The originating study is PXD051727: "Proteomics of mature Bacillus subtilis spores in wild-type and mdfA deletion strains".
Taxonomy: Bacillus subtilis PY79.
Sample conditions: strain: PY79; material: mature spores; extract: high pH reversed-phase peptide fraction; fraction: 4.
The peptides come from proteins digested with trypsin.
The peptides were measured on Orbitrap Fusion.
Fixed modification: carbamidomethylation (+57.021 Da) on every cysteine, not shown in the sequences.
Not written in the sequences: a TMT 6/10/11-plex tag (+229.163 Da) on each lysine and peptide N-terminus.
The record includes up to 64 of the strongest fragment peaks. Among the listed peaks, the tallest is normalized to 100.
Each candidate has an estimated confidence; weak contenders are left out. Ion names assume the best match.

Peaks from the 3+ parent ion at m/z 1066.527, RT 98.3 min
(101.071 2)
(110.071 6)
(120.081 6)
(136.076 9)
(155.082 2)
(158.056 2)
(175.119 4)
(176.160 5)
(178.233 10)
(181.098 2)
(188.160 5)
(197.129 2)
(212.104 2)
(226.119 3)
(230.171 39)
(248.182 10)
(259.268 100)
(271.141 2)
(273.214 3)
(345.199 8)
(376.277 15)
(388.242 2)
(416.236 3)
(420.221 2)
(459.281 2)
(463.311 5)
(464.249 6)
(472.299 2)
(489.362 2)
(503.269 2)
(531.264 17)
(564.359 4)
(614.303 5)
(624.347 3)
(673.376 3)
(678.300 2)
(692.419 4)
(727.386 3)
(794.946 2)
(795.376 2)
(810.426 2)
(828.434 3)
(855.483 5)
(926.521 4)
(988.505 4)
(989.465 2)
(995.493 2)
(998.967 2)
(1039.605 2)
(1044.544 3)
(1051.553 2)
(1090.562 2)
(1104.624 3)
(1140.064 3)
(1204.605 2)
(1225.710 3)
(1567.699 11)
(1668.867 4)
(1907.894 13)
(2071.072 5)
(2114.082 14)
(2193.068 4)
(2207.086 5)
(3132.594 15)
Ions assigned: 376.277 [y1 +K]; 463.311 [y2 +S]; 564.359 [y3 +T]; 692.419 [y4 +Q]; 855.483 [y5 +Y]; 926.521 [y6 +A]; 1039.605 [y7 +L]; 1225.710 [y9 +SV]; 794.946 [y12++ +LID[+21.9819]]; 2193.068 [y18]; 345.199 [b1 +D]; 416.236 [b2 +A]; 531.264 [b3 +D]; 678.300 [b4 +M[+15.9949]]; 614.303 [b4-CH4SO]; 727.386 [b5-CH4SO]; 828.434 [b6-CH4SO]; 388.242 [a2]; 503.269 [a3]; 101.071 [Imm-Q]; 136.076 [Imm-Y]; 230.171 [whole tag]
Call: DADM[+15.9949]ITITGCGNDLIDSVLAYQTSK and a sodium ion in place of a proton (+21.982 Da), position not fixed by the fragments
Est. probability: 90%
Source protein: Spore germination lipase LipC (lipC, P42969)
Residues: 71-95
Protein's organism: Bacillus subtilis